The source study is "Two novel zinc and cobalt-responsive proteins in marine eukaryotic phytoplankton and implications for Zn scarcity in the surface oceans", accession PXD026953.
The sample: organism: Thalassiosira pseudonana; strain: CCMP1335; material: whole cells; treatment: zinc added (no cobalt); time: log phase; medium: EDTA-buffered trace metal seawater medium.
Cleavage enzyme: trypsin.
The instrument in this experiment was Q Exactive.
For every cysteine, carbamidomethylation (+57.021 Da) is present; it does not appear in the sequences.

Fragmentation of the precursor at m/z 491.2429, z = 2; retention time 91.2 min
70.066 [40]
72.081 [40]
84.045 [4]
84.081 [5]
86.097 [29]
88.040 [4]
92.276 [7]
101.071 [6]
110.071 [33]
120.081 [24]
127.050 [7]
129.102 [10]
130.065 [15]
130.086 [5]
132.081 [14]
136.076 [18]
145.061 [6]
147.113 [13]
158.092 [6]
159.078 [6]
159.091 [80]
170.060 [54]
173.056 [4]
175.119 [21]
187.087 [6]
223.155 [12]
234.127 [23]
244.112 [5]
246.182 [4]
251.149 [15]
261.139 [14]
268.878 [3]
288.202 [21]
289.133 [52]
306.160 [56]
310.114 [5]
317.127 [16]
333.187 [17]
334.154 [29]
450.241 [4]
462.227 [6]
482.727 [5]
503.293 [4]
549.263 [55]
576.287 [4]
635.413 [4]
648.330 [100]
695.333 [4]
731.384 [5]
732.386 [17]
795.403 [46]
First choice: WFVSEGTR, near certain
PTMs: none; Elemental formula: C45H64N12O13; Theoretical neutral mass: 980.4716 Da; Explained intensity: 50%; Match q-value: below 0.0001; Protein match: Transketolase (TKT2, B8BTR4); Position in protein: 287-294; Neutral mass: 980.471 Da; Stretches of unproven order: G6-T7
Peak annotations: 648.330 y6+; 159.091 W immonium; 306.160 a2+; 549.263 y5+; 795.403 y7+; 72.081 V immonium; 334.154 b2+; 120.081 F immonium; 175.119 y1+; 333.187 y3+; 462.227 y4+; 158.092 y1-NH3+; 482.727 parent-NH3++; 84.045 E-H2O immonium